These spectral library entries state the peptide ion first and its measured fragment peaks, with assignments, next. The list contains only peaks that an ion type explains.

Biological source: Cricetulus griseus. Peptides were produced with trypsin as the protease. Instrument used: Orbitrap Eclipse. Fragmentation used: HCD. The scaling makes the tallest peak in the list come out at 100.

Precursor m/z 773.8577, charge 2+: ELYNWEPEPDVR
175.118/15 [y1]
215.139/29 [a2]
225.123/7 [b2-H2O]
243.133/35 [b2]
274.187/37 [y2]
486.267/18 [y4]
688.309/7 [b5-H2O]
706.321/8 [b5]
712.361/100 [y6]
765.356/17 [p-NH3(2+)]
823.387/7 [y7-H2O]
841.406/31 [y7]
1027.480/29 [y8]
1141.519/23 [y9]
Chance of being right: 99%

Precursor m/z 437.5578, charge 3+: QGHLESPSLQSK
147.112/83 [y1]
234.146/41 [y2]
274.134/20 [b5-H2O(2+)]
274.627/21 [b5-NH3(2+)]
306.120/45 [b3-NH3]
323.146/23 [b3]
330.191/86 [y6(2+)]
345.177/33 [y3-NH3]
362.202/21 [y3]
419.201/40 [b4-NH3]
475.287/42 [y4]
548.242/45 [b5-NH3]
562.318/100 [y5]
652.304/30 [b6]
659.372/97 [y6]
746.401/30 [y7]
Chance of being right: 99%

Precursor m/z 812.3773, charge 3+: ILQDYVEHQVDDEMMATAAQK
199.180/100 [a2]
227.175/34 [b2]
242.149/10 [int. LQ]
244.092/10 [int. QD]
257.159/9 [y2-H2O]
258.144/7 [y2-NH3]
275.170/10 [y2]
346.209/21 [y3]
355.231/7 [b3]
417.244/21 [y4]
518.293/27 [y5]
589.330/38 [y6]
720.367/44 [y7]
728.332/7 [b12(2+)]
787.840/17 [y14(2+)]
851.409/24 [y8]
852.387/12 [y15(2+)]
901.896/12 [y16(2+)]
980.442/15 [y9]
983.426/21 [y17(2+)]
1040.948/43 [y18(2+)]
1095.473/15 [y10]
1096.467/71 [y19-NH3(2+)]
1104.982/51 [y19(2+)]
1161.526/22 [y20(2+)]
1210.501/26 [y11]
1309.563/19 [y12]
1437.626/13 [y13]
1574.703/8 [y14]
1584.724/9 [b13]
Chance of being right: 99%

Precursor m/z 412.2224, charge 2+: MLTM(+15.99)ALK
104.053/100 [imm(M)]
129.102/18 [y1-H2O]
130.086/11 [y1-NH3]
147.113/21 [y1]
217.137/100 [a2]
245.132/9 [b2]
260.197/18 [y2]
433.208/8 [int. LTM(+15.99)A]
579.311/65 [y5]
692.397/59 [y6]
Chance of being right: 95%